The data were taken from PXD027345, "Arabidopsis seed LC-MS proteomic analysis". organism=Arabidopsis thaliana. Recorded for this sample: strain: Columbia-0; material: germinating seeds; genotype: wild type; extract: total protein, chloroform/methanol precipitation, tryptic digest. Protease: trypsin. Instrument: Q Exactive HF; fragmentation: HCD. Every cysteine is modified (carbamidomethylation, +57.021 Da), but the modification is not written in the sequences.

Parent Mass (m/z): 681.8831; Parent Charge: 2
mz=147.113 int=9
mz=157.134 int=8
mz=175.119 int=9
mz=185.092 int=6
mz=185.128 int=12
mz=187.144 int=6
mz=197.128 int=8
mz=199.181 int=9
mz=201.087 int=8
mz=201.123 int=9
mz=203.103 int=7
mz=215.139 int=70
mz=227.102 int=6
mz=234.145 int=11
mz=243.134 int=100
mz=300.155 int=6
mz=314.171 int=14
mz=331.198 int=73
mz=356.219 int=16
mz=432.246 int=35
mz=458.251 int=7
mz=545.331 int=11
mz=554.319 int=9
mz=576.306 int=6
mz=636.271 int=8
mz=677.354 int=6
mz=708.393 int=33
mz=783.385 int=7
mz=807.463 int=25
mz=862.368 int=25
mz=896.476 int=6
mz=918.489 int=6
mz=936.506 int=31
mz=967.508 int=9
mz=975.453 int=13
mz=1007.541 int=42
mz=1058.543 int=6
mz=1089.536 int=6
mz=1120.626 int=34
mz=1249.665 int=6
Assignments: {"b2": 243.134, "y3": 331.198, "a2": 215.139, "y9": 1007.541, "y4": 432.246, "y10": 1120.626, "y6": 708.393, "y8": 936.506, "y7": 807.463, "b3": 356.219, "y3-17": 314.171, "internal LA": 185.128, "y5": 545.331, "y2": 234.145, "y1": 147.113, "internal AE": 201.087, "internal LA-28": 157.134, "internal AEV": 300.155, "y8-18": 918.489, "y11": 1249.665, "internal PS": 185.092}
ID: LELAEVYLTPSK [99%]
PTMs: none
Molecular formula: C63H103N13O20
Calculated mass: 1361.7442 Da
Error: +5.4 ppm
Intensity explained: 78%
Bonds covered: 11 of 11
Protein: Proteasome subunit alpha type-4-A (PAC1, O81148)
Neutral mass: 1361.752 Da
Order taken from the database: none